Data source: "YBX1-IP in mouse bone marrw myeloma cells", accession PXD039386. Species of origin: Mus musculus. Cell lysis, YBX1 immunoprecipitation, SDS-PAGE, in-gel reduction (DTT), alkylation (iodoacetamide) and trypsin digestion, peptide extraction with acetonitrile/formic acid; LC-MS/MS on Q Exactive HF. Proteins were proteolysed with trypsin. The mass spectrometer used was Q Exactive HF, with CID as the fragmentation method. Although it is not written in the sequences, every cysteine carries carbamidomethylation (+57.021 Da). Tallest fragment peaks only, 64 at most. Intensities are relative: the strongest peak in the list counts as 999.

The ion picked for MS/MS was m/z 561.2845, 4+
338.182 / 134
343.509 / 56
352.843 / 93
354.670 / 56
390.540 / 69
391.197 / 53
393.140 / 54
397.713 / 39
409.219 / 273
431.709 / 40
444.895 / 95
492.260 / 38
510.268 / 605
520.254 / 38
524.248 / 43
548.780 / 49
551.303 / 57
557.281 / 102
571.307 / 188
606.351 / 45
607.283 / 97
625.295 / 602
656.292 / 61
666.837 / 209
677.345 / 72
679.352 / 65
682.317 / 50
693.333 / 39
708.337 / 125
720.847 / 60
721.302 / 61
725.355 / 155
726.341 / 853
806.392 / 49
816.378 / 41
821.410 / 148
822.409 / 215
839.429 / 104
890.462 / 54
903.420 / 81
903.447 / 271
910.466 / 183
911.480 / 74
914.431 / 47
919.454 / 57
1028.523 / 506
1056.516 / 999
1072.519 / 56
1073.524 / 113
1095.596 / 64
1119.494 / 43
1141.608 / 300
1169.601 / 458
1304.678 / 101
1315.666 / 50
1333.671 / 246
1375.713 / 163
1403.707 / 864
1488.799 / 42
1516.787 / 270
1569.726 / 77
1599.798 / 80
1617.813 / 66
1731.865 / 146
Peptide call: (+43.01)-KRHEMPPHIYAITDTAYR, 30% / another sequence or form, 70%
Neutral mass: 2241.109 Da
Fragment matches:
338.18,y2
409.22,y3
510.27,y4
625.30,y5
726.34,y6
839.43,y7
910.47,y8
1073.52,y9
725.36,b5
822.41,b6
919.45,b7
1056.52,b8
352.84,b8^3
1169.60,b9
390.54,b9^3
666.84,b10^2
444.90,b10^3
1403.71,b11
1516.79,b12
1617.81,b13
492.26,y4-H2O
607.28,y5-H2O
821.41,y7-H2O
708.34,b5-NH3
354.67,b5-NH3^2
520.25,b8-NH3^2
1599.80,b13-H2O
1028.52,a8
1141.61,a9
1375.71,a11
1488.80,a12